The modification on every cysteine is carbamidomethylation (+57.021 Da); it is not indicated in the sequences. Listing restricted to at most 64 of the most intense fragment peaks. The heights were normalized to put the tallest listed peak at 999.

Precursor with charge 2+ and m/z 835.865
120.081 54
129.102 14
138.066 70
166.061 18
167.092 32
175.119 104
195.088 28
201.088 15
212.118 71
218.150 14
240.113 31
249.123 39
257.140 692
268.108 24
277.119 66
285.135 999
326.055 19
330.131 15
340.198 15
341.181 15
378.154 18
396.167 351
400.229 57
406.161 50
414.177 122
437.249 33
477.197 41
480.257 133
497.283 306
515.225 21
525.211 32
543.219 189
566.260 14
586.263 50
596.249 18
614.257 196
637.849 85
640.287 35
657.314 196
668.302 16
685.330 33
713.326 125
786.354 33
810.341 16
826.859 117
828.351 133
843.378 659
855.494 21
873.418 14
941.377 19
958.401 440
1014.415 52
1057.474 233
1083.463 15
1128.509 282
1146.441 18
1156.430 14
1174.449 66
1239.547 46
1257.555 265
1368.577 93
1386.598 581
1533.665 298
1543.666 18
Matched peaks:
175.119,y1 +R
400.229,y3 +PQ
497.283,y4 +P
657.314,y5 +C
786.354,y6 +E
843.378,y7 +G
958.401,y8 +D
1057.474,y9 +V
1128.509,y10 +A
1257.555,y11 +E
1386.598,y12 +E
1533.665,y13 +F
285.135,b2 +HF
414.177,b3 +E
543.219,b4 +E
614.257,b5 +A
713.326,b6 +V
828.351,b7 +D
1014.415,b9 +GE
1174.449,b10 +C
480.257,y4-17
640.287,y5-17
941.377,y8-17
1239.547,y11-18
396.167,b3-18
525.211,b4-18
596.249,b5-18
810.341,b7-18
1156.430,b10-18
257.140,a2
515.225,a4
586.263,a5
685.330,a6
826.859,p-18^2
201.088,int EA
249.123,int FE-28
277.119,int FE
330.131,int EEA
406.161,int FEE
477.197,int FEEA
120.081,F immonium
Proposed sequence: HFEEAVDGECPPQR
Confidence: 99%
Mods: only the fixed ones
Chemical formula: C70H103N21O25S
Theoretical neutral mass: 1669.7155 Da
Intensity explained: 91%
Bonds covered: 12 of 13
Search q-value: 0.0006
Protein match: Multifunctional protein CAD (CAD, P27708)
Location: 1365-1378
Observed mass: 1669.715 Da
Cleavage: one end was not made by the enzyme

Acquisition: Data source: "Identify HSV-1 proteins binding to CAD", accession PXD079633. The sample derives from Homo sapiens. Anti-Flag or IgG agarose pull-down from HSV-1-infected HEK293T expressing Flag-CAD; on-bead DTT/IAA reduction-alkylation, trypsin digestion, C18 desalting; C18 PepMap nanoLC, Q Exactive positive mode, top-14 DDA; Proteome Discoverer SEQUEST with Minora label-free quantification. Sample conditions: strain: HEK293T; material: cell lysate; genotype: overexpression of Flag-tagged CAD; treatment: HSV-1 infection. Digest: trypsin. Fragmentation: HCD; instrument: Q Exactive.